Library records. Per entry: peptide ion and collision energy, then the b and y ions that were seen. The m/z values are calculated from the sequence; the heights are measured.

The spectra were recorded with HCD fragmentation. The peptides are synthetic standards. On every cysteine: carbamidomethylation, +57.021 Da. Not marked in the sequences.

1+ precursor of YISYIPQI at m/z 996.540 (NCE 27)
357.213:100 y3
364.187:20 b3
527.250:19 b4
277.155:11 b2
640.334:10 b5
260.160:5 y2
470.297:4 y4

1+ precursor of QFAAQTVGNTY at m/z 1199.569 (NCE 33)
347.171:100 b3
418.208:92 b4
276.134:64 b2
546.267:36 b5
647.315:25 b6
654.309:20 y6
553.262:15 y5
803.405:8 b8
397.172:5 y3
782.368:5 y7
917.448:5 b9

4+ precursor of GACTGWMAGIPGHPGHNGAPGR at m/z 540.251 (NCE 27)
577.284:100 y12(2+)
385.192:23 y12(3+)
697.855:20 y15(2+)
662.337:19 y14(2+)
862.428:10 y9
763.376:9 y16(2+)
431.718:6 y9(2+)
892.344:6 b9
289.096:4 b3
500.247:4 y10(2+)
528.758:4 y11(2+)
129.066:3 b2
571.279:3 y17(3+)
633.826:3 y13(2+)
329.193:2 y3
465.573:2 y15(3+)
633.245:2 b6
457.252:1 y5
509.253:1 y16(3+)
623.969:1 y19(3+)

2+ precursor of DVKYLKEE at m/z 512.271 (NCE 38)
405.198:100 y3
681.345:60 y5
809.440:46 y6
518.282:45 y4
148.060:42 y1
506.261:42 b4
215.103:17 b2
619.345:16 b5
343.198:12 b3
277.103:11 y2
454.758:8 y7(2+)
438.745:4 b7(2+)
374.224:1 b6(2+)
747.440:1 b6

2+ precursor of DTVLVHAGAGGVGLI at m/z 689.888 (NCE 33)
1134.590:100 b13
978.500:57 b11
132.102:23 y1
736.399:22 b7
1077.569:22 b12
665.362:19 b6
245.186:17 y2
864.457:17 b9
316.150:16 b3
429.234:16 b4
217.082:12 b2
793.420:11 b8
921.479:10 b10
1247.674:10 b14
489.754:9 b11(2+)
528.303:8 b5
851.473:7 y10
950.542:7 y11
1063.626:6 y12
302.207:5 y3
567.799:4 b13(2+)
461.243:2 b10(2+)
539.288:2 b12(2+)
714.414:1 y9
1162.694:1 y13

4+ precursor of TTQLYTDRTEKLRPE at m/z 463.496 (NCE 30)
622.833:100 y10(2+)
704.365:98 y11(2+)
760.907:55 y12(2+)
245.113:47 y2
572.309:29 y9(2+)
203.103:24 b2
514.298:24 y4
469.912:22 y11(3+)
514.796:21 y8(2+)
507.607:19 y12(3+)
148.060:12 y1
401.214:10 y3
583.976:10 y14(3+)
415.558:9 y10(3+)
550.293:9 y13(3+)
444.245:7 b4
642.393:7 y5
331.161:5 b3
343.533:5 y8(3+)
321.700:3 y5(2+)
824.936:3 y13(2+)
872.484:2 y7

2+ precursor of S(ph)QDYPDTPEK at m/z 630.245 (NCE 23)
686.336:100 y6
849.399:57 y7
964.426:33 y8
373.208:20 y3
411.091:17 b3
574.154:11 b4
474.256:8 y4
296.064:6 b2
589.283:4 y5
147.113:2 y1
425.203:2 y7(2+)
546.746:2 y9(2+)
887.282:2 b7
343.671:1 y6(2+)
482.717:1 y8(2+)

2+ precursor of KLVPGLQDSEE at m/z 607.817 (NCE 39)
341.255:100 b3
148.060:67 y1
874.379:25 y8
242.186:17 b2
608.413:15 b6
495.329:10 b5
851.499:6 b8
736.472:5 b7
607.221:4 y5
277.103:3 y2
364.135:3 y3
938.531:3 b9
438.307:2 b4
479.162:2 y4
1067.573:2 b10

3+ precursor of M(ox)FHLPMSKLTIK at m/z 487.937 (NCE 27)
689.456:100 y6
459.278:96 y8(2+)
545.254:90 b4
584.350:81 y10(2+)
147.113:74 y1
474.329:74 y4
917.549:68 y8
515.820:52 y9(2+)
432.170:46 b3
601.807:43 b10(2+)
321.657:42 b5(2+)
773.347:32 b6
657.884:27 y11(2+)
361.245:25 y3
602.424:25 y5
345.231:24 y6(2+)
295.111:22 b2
820.496:22 y7
301.715:18 y5(2+)
260.197:17 y2
860.379:16 b7
551.283:15 b9(2+)
642.307:12 b5
494.741:11 b8(2+)
430.693:8 b7(2+)
1030.633:5 y9
273.131:4 b4(2+)
988.474:4 b8
387.177:3 b6(2+)

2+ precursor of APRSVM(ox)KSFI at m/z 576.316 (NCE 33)
437.234:100 b8(2+)
658.334:85 b6
279.170:64 y2
786.429:58 b7
510.768:47 b9(2+)
511.299:42 b5
873.461:33 b8
393.718:24 b7(2+)
132.102:15 y1
494.297:13 y4
325.198:9 b3
366.202:7 y3
169.097:5 b2
329.671:5 b6(2+)
412.230:5 b4
1020.530:5 b9
540.797:4 y9(2+)
641.333:4 y5